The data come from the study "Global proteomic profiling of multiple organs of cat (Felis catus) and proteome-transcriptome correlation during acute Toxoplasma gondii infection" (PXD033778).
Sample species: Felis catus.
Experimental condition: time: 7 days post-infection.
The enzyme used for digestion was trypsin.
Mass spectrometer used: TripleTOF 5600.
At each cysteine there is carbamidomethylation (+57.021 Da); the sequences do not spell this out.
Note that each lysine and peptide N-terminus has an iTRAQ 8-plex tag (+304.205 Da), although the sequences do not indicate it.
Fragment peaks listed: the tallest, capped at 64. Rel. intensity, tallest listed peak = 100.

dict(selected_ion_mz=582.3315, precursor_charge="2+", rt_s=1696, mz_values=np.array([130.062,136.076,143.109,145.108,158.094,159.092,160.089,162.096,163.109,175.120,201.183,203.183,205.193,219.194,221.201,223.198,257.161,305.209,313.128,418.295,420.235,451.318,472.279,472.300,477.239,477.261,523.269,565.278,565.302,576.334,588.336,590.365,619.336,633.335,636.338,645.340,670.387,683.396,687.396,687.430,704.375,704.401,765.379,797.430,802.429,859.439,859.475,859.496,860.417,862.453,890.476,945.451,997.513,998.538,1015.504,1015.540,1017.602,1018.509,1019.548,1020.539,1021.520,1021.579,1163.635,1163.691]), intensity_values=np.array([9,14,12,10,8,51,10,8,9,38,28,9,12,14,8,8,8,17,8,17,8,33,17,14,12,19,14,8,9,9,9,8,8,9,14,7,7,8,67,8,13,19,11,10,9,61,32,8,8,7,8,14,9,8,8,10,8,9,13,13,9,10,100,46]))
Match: GDVGAWVR - 90%
Molecular formula: C45[13C]7H82N15[15N]O14; Calculated mass: 1162.6402 Da; Intensity explained: 24%; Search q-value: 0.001; Measured neutral mass: 1162.648 Da; Order not fixed by the main ion series: G4-A5
Fragment ions: 175.120 = y1+ | 588.336 = y5+ | 687.396 = y6+ | 802.429 = y7+ | 477.261 = b2+ | 576.334 = b3+ | 704.401 = b5+ | 890.476 = b6+ | 158.094 = y1-NH3+ | 257.161 = y2-NH3+ | 159.092 = imm(W)